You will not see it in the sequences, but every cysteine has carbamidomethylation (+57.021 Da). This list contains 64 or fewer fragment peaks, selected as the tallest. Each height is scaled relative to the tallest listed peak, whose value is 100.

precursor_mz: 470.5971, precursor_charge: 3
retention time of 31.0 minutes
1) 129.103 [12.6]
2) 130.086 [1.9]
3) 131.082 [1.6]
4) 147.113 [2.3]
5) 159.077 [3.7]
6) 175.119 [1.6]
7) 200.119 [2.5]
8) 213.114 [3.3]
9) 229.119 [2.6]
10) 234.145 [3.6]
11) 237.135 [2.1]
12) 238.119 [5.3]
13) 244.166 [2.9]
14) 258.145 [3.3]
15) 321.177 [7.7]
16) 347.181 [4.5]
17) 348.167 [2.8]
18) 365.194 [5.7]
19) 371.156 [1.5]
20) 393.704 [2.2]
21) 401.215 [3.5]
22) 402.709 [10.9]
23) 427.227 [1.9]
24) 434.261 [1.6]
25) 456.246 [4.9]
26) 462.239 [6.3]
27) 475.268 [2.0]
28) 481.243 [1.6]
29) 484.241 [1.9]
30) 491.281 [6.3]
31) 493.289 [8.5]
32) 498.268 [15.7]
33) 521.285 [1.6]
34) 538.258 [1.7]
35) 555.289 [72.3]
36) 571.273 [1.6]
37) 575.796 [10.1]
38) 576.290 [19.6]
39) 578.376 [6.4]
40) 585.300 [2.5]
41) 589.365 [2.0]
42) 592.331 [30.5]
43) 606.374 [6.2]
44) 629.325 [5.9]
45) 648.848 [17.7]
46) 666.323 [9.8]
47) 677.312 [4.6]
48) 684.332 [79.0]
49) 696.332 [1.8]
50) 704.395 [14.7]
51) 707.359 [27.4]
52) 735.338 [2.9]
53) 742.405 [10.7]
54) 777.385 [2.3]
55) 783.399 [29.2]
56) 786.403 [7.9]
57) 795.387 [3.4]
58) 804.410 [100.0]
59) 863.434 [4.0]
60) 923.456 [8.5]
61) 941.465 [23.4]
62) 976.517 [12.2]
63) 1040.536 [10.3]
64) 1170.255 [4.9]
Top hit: LKQVHPDTGISSK - 99%
Modifications: none
Elemental formula: C61H104N18O20
Share of listed intensity explained: 55%
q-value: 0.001
Termini: one end was not made by the enzyme
Residues whose order the peaks leave open: K2-Q3
Peak identities:
m/z 129.10: y1-H2O
m/z 130.09: y1-NH3
m/z 131.08: internal-TG-CO
m/z 147.11: y1
m/z 159.08: internal-TG
m/z 234.15: y2
m/z 237.14: internal-VH
m/z 258.15: internal-GIS
m/z 321.18: y3
m/z 365.19: internal-QVH
m/z 371.16: internal-PDTG
m/z 393.70: y8-H2O(2+)
m/z 401.22: b7-NH3(2+)
m/z 402.71: y8(2+)
m/z 434.26: y4
m/z 462.24: y9-H2O(2+)
m/z 484.24: internal-PDTGI
m/z 491.28: y5
m/z 493.29: internal-KQVH
m/z 571.27: internal-PDTGIS
m/z 575.80: y11-H2O(2+)
m/z 576.29: y11-NH3(2+)
m/z 578.38: a5
m/z 592.33: y6
m/z 606.37: b5
m/z 648.85: y12(2+)
m/z 707.36: y7
m/z 786.40: y8-H2O
m/z 804.41: y8
m/z 923.46: y9-H2O
m/z 941.47: y9
m/z 976.52: b9
m/z 1040.54: y10

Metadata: Organism of origin: Homo sapiens. Recorded for this sample: material: synovial tissue biopsy; clinical group: rheumatoid arthritis, lymphoid pathotype; treatment: none (treatment-naive); extract: total proteome. The protein sample was treated with trypsin for digestion. Mass spectrometer used: Q Exactive.